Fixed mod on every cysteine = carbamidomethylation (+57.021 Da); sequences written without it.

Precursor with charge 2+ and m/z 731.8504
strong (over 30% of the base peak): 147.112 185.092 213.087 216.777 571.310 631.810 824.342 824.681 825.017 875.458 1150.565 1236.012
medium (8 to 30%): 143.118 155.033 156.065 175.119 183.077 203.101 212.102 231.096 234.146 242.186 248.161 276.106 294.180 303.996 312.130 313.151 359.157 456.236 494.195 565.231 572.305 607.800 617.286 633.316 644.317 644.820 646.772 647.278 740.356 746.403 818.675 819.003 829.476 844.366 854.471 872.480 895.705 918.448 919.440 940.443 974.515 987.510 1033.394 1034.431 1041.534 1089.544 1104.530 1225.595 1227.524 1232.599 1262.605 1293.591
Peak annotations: 571.310 y5 | 147.112 y1 | 213.087 b2-H2O | 1104.530 y9 | 359.157 b3 | 607.800 y10-H2O++ | 918.448 y8 | 203.101 a2 | 1232.599 y10 | 231.096 b2 | 248.161 y2
ID: TEQWSM[Oxidation]LPPETK
Estimated confidence: 99%
Calculated monoisotopic mass: 1461.6810 Da; Intensity explained: 21%; Backbone bonds with an ion: 6 of 11; Neutral mass: 1461.686 Da
Another precursor seems to contribute: VAGM[Oxidation]DVELTVEER (2+), giving 175.119 y1 | 633.316 y5 | 746.403 y6 | 974.515 y8 | 1089.544 y9 | 1293.591 y11

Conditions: The sample analysed here came from Bos taurus. Conditions of this sample: material: testes parenchyma. Protein digestion was performed with trypsin. Fragmentation by HCD; spectra measured on Q Exactive.